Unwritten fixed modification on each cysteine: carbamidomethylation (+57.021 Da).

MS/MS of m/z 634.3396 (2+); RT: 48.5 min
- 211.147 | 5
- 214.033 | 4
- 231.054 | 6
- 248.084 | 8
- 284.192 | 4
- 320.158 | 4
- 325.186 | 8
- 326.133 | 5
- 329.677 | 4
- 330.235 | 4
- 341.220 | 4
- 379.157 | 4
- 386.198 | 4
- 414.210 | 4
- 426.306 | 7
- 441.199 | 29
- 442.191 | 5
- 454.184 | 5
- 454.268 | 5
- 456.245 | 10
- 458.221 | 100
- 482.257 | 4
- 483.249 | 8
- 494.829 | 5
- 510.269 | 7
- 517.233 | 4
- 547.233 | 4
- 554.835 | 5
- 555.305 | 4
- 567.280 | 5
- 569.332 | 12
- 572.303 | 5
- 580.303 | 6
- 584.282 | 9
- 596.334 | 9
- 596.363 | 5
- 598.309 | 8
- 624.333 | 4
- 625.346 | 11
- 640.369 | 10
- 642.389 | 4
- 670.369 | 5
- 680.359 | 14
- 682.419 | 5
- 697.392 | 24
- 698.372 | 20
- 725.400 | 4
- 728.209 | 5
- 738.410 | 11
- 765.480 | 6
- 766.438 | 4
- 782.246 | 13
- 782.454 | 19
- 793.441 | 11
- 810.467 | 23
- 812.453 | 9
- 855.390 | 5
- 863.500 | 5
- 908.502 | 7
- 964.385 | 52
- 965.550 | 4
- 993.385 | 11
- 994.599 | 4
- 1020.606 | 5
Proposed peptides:
#1 VALLQDGIPLND, doubtful, 35%
Neutral mass: 1266.665 Da
Assignments: y2 at 248.084; b3 at 284.192; PLN internal at 325.186; y4-NH3 at 441.199; y4 at 458.221; precursor-H2O^2 at 625.346; b6 at 640.369; b7-NH3 at 680.359; b7 at 697.392; b8-NH3 at 793.441; b8 at 810.467; b10 at 1020.606

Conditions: The sample comes from Caulobacter vibrioides NA1000. Recorded for this sample: strain: NA1000; medium: PYE. Digestion: trypsin. The instrument in this experiment was timsTOF Pro.